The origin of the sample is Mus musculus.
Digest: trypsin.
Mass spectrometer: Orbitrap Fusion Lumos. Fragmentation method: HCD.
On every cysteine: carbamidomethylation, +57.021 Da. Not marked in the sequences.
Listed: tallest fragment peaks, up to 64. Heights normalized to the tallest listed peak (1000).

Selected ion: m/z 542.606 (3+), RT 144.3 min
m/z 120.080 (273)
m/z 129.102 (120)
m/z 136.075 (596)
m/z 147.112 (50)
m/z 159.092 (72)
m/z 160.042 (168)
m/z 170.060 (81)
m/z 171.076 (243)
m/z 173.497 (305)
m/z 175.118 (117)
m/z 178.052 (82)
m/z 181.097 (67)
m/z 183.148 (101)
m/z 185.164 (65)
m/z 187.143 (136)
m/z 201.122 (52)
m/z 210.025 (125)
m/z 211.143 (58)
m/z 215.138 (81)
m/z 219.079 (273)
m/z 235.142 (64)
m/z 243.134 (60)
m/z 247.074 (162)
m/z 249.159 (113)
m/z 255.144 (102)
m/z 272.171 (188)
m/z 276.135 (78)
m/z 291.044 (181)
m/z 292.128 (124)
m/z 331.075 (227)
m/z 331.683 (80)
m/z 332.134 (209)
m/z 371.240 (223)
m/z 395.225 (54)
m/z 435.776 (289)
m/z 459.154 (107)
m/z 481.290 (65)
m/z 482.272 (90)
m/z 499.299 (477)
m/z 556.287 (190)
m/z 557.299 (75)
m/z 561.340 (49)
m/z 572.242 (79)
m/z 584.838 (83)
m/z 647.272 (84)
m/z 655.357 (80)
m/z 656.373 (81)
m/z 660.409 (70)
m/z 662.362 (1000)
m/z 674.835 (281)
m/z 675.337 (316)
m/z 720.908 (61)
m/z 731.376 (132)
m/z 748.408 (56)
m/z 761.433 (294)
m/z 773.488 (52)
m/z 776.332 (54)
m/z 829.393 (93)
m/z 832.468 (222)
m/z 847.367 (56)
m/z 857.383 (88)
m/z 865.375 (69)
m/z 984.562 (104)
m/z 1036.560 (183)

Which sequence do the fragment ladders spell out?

Neutral mass 1624.796 Da (precursor m/z 542.606, 3+).

y series from the C-terminal end, starting value H2O + H+ (19.018):
y1 175.118: +156.100 = R
y2 272.171: +97.053 = P
y3 371.240: +99.069 = V
y4 499.299: +128.059 = Q
y5 662.362: +163.063 = Y
y6 761.433: +99.071 = V
y7 832.468: +71.035 = A
y9 1036.560: +204.092 = a mass that would fit F + G
Last y -> MH+ (whole peptide): 589.24 = residues not identified by this step

We read the b series from the N-terminus, starting from a proton (1.007):
b2 247.074: +246.067 = a mass that would fit D + M
b? 647.272: +400.198 = residues not identified by this step
b? 865.375: +218.103 = a mass that would fit A + F

From b 247.074, y 1036.560 and the neutral mass: 343.18 = residues not identified by this step
From b 647.272, y 1036.560 and the neutral mass: 57.02 = G
From b 647.272, y 832.468 and the neutral mass: 147.07 = F

That gives <246.067><343.18>GFAVYQVPR; these steps do not settle the rest.

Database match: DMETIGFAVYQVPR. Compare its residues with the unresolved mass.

DM accounts for the 246.067 gap (calc. 246.067).
ETI accounts for the 343.18 gap (calc. 343.174).
The whole peptide comes to 1624.792 Da, against 1624.796 measured.

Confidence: 0.99
Interpreted peaks:
ion	m/z
y5	662.362
Y immonium	136.075
y4	499.299
y6	761.433
F immonium	120.080
a2	219.079
y3	371.240
y7	832.468
y2	272.171
y9	1036.560
b2	247.074
int. TI-CO	187.143
int. YQ	292.128
y1	175.118
b4-H2O	459.154
y2-NH3	255.144
y4-NH3	482.272
b6	647.272
int. TI	215.138
y5++	331.683
b5-H2O	572.242
int. GFA	276.135
b8	865.375
y4-H2O	481.290
b8-H2O	847.367
b7-H2O	776.332